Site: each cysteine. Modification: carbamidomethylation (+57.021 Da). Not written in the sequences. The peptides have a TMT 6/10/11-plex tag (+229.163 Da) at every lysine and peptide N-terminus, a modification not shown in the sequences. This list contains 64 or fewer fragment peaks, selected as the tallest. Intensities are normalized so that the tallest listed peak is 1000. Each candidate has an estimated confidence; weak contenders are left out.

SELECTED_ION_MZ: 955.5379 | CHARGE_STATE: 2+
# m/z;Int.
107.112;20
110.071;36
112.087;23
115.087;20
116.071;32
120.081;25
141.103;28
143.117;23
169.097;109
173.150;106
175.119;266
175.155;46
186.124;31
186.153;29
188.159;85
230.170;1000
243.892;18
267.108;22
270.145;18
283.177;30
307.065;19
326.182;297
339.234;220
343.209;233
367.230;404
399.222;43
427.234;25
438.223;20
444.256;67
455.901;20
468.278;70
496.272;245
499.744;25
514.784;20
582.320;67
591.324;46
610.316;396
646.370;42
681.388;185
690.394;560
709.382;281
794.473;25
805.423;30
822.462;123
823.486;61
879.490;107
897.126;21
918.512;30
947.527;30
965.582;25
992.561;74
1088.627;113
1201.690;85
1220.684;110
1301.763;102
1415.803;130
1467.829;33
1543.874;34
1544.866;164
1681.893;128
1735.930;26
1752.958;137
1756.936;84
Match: HENVIGLLDVFTPAR
Probability: 99%
Chemical formula: C84[13C]4H141N22[15N]O24 | Calculated mass: 1909.0624 Da | Explained intensity: 77% | Bonds covered: 13 of 14 | Protein: Mitogen-activated protein kinase 14 (MAPK14, Q16539) | Location: 80-94
Annotation: immonium H 110.071; immonium R-NH3 112.087; immonium F 120.081; int. PA-CO 141.103; int. PA 169.097; y1 175.119; tag ion 230.170; int. TPA 270.145; y3-NH3 326.182; a1 339.234; y3 343.209; b1 367.230; int. GLLD 399.222; y4-NH3 427.234; y4 444.256; a2 468.278; b2 496.272; a3 582.320; y5 591.324; b3 610.316; a4 681.388; y6 690.394; b4 709.382; a5 794.473; y7 805.423; b5 822.462; b6 879.490; y8 918.512; b7 992.561; y10 1088.627; y11 1201.690; b9 1220.684

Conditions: The sample is from Homo sapiens. The sample: material: lysate mix of HEK293, K-562, HepG2 cells and placenta; method: kinobeads pull-down, TMT labelled. Proteolytic enzyme: trypsin.